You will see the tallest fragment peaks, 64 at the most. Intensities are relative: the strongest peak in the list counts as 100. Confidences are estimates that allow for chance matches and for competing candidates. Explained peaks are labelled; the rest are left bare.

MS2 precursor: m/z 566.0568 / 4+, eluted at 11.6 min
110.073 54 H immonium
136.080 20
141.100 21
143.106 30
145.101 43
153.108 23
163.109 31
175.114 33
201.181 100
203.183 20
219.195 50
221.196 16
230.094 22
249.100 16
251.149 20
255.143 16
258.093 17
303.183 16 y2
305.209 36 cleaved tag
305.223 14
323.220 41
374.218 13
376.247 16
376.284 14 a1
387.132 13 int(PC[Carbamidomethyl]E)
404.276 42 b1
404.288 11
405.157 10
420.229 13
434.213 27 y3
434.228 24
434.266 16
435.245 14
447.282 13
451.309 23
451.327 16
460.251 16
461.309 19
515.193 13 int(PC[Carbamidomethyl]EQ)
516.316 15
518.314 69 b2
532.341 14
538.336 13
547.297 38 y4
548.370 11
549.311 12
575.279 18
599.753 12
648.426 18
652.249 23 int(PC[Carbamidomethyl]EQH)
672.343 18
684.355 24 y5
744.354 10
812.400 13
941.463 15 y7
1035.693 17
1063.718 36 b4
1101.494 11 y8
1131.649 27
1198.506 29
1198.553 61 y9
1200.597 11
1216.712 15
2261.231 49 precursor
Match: [iTRAQ8plex]-VNLK[iTRAQ8plex]PC[Carbamidomethyl]EQHIMQR
Conf.: near certain
Mods: an iTRAQ 8-plex tag on the N-terminus, an iTRAQ 8-plex tag on K4 and carbamidomethylation on C6 | Theoretical neutral mass: 2260.2394 Da | Error: -18.2 ppm | Order taken from the database: L3-K4, E7-Q8, Q12-R13

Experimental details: The sample derives from Arachis hypogaea. Recorded for this sample: run type: fraction series; material: shell; extract: high-pH reversed-phase peptide fraction; itraq channels: mixed treatment conditions. Proteins were subjected to digestion with trypsin. Note that the instrument was TripleTOF 5600.